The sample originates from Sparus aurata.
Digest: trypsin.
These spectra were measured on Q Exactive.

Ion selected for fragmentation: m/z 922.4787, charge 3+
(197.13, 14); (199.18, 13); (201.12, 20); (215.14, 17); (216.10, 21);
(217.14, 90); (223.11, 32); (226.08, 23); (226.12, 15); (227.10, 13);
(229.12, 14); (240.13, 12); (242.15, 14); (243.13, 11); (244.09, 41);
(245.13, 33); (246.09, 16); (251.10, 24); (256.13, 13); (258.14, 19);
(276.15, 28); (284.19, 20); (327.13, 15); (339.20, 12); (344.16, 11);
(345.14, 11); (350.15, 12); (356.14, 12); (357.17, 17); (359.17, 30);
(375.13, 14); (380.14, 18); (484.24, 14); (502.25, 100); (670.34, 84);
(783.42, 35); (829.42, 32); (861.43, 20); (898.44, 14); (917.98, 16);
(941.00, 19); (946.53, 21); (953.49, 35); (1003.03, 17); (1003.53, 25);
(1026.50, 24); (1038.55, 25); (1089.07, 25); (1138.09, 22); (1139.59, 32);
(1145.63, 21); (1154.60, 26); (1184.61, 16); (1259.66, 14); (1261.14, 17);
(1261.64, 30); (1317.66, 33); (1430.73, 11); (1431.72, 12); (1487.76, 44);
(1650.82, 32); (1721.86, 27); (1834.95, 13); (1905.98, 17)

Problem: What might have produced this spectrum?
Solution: LMNETTAVALAYGIYKQDLPAPEEK, 90%

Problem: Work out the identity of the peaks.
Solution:
- DL-CO internal, 201.12
- NE-CO internal, 216.10
- a2, 217.14
- NE-H2O internal, 226.08
- PE internal, 227.10
- DL internal, 229.12
- AVA internal, 242.15
- NE internal, 244.09
- b2, 245.13
- MN internal, 246.09
- y2-H2O, 258.14
- y2, 276.15
- VAL internal, 284.19
- NET-H2O internal, 327.13
- NET internal, 345.14
- PEE internal, 356.14
- QDL internal, 357.17
- b3, 359.17
- MNE internal, 375.13
- y4-H2O, 484.24
- y4, 502.25
- y6, 670.34
- y7, 783.42
- y15++, 861.43
- y8, 898.44
- y16++, 917.98
- y17++, 953.49
- y18++, 1003.03
- y18++ 13C, 1003.53
- y9, 1026.50
- y19++, 1038.55
- y20++, 1089.07
- y21++, 1139.59
- y10, 1154.60
- y23++, 1261.14
- y23++ 13C, 1261.64
- y11, 1317.66
- y13, 1487.76
- y14, 1650.82
- y15, 1721.86
- y16, 1834.95
- y17, 1905.98

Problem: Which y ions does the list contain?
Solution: y2, y4, y6, y7, y8, y9, y10, y11, y13, y14, y15, y16, y17, y18, y19, y20, y21 and y23.